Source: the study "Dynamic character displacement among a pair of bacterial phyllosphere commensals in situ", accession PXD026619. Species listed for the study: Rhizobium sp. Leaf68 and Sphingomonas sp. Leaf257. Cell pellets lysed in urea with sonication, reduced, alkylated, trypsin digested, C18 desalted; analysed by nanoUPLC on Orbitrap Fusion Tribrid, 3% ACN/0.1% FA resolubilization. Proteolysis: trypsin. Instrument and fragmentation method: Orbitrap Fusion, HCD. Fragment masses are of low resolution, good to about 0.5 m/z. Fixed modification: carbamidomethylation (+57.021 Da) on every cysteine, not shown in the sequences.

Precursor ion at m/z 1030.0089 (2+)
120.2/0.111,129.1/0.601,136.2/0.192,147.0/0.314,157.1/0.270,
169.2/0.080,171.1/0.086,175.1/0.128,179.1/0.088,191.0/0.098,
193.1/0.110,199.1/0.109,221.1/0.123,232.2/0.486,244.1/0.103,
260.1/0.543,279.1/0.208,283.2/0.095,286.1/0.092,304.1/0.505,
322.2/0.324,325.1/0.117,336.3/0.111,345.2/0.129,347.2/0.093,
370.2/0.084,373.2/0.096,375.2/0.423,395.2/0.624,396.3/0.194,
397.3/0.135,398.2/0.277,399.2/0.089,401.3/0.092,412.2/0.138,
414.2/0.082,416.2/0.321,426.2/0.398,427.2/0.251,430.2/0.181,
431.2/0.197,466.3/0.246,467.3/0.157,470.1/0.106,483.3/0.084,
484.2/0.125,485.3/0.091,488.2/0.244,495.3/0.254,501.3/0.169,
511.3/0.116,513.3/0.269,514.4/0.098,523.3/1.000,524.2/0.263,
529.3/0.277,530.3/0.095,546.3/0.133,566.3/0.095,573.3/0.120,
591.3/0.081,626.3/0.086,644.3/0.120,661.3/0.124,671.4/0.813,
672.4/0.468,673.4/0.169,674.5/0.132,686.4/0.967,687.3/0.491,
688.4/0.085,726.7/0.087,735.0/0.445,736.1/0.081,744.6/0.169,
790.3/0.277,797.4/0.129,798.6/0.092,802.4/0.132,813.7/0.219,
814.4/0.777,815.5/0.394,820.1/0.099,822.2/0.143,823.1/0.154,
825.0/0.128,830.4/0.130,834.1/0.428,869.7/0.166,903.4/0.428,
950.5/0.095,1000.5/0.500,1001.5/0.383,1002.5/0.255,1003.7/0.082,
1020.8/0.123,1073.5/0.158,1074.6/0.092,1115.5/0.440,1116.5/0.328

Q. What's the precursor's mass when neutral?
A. 2058.003 Da = 2 × (m/z − 1.00728).

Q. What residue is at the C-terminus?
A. R (arginine).

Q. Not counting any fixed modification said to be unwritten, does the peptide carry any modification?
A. No, nothing to report.

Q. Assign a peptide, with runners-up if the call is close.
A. GYTAPTPVQAAVIEDDAQGR (confidence 99%)

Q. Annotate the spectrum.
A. 686.4 [y13++] | 304.1 [b3-H2O+] | 232.2 [y2+] | 735.0 [y14++] | 834.1 [y16++] | 903.4 [y8+] | 375.2 [b4-H2O+] | 322.2 [b3+] | 790.3 [y7+] | 157.1 [y1-H2O+] | 431.2 [y4+] | 136.2 [imm(Y)] | 869.7 [y17++] | 1073.5 [y10+] | 546.3 [y5+] | 175.1 [y1+] | 661.3 [y6+] | 221.1 [b2+] | 644.3 [y6-NH3+] | 573.3 [b6-H2O+] | 193.1 [a2+] | 1074.6 [y10+ isotope] | 414.2 [y4-NH3+] | 591.3 [b6+]

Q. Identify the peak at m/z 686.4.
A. m/z 686.4 corresponds to y13++, i.e. the last 13 residues (VQAAVIEDDAQGR), charge 2+.

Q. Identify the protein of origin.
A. DEAD/DEAH box helicase (SB4_13050, A0A147IQW3, Sphingomonas sanguinis), residues 18 to 37 (not unique: other genes encoding it, 3).

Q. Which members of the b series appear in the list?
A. b2, b3 and b6.